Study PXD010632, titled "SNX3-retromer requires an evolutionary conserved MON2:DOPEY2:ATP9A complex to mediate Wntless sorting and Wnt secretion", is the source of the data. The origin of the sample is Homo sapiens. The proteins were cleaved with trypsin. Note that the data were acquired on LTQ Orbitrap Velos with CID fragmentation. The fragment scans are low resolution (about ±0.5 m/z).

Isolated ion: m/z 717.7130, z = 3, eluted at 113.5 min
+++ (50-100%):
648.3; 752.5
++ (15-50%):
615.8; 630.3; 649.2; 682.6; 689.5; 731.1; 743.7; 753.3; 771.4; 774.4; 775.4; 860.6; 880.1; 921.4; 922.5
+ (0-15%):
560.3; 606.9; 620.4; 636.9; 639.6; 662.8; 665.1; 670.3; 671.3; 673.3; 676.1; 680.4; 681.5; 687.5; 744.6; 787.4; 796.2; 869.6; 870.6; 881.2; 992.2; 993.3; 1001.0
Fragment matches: 560.3 [y4] | 673.3 [y5 +L] | 774.4 [y6 +T] | 921.4 [y7 +F] | 752.5 [y13 2+] | 648.3 [b6] | 615.8 [b12 2+] | 689.5 [b13 2+ +F] | 796.2 [b15 2+ +TL] | 1001.0 [b18 2+ +FYV] | 630.3 [b6-H2O] | 649.2 [b6 13C] | 922.5 [y7 13C]
Ranking:
1. R(+6.02)DPSSVPNADNAFTLFYVK(+4.03) (highly likely)
Mods: a heavy SILAC label on R1 and a SILAC label on K19
Share of listed intensity explained: 53%
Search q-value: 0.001